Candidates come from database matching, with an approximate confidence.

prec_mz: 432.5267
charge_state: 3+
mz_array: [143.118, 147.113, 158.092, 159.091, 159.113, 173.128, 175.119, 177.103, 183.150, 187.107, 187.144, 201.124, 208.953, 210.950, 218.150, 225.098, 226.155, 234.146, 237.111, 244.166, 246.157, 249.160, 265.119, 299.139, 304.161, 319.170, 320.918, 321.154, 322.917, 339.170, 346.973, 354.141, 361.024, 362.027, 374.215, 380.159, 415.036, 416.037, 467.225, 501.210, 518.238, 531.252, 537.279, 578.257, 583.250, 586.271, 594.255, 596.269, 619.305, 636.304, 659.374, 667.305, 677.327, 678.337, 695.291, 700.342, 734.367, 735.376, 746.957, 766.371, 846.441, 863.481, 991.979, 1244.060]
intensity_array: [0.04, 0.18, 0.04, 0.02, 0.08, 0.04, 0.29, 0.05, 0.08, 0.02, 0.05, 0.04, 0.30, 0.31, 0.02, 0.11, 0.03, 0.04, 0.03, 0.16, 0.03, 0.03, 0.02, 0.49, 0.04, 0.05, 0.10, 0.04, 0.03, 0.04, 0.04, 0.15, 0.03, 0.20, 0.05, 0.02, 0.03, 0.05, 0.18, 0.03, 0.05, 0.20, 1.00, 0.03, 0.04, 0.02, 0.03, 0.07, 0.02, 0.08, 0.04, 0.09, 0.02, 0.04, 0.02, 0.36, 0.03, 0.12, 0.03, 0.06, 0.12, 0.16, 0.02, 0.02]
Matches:
1) SHEFQAEYER (0.99)
Formula: C56H78N16O20; Mass error: +0.3 ppm; Bond coverage: 8 of 9; Source protein: Structural maintenance of chromosomes protein 1 (him-1, O01789); Taxon: Caenorhabditis elegans; Observed mass: 1294.558 Da
What each peak is: 158.092 is y1-NH3, 175.119 is y1, 225.098 is b2, 304.161 is y2, 354.141 is b3, 467.225 is y3, 501.210 is b4, 578.257 is y4-H2O, 596.269 is y4, 667.305 is y5

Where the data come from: Sample organism: Caenorhabditis elegans. Whole-worm lysate pulldown with biotinylated modified RNA baits; TCEP reduction, iodoacetamide alkylation, Lys-C/trypsin digestion, C18 desalting; nano RP-LC (50 cm EASY-Spray C18, 4 h gradient) on Q Exactive, DDA top-15 HCD; MaxQuant, iBAQ. Conditions of this sample: material: whole worm lysate, RNA bait pulldown; time: gravid adult; medium: NGM plates with E. coli HB101. Proteins were subjected to digestion with trypsin. Which instrument? Q Exactive. Processing: isotope clusters collapsed and converted to charge 1; other peaks left as measured.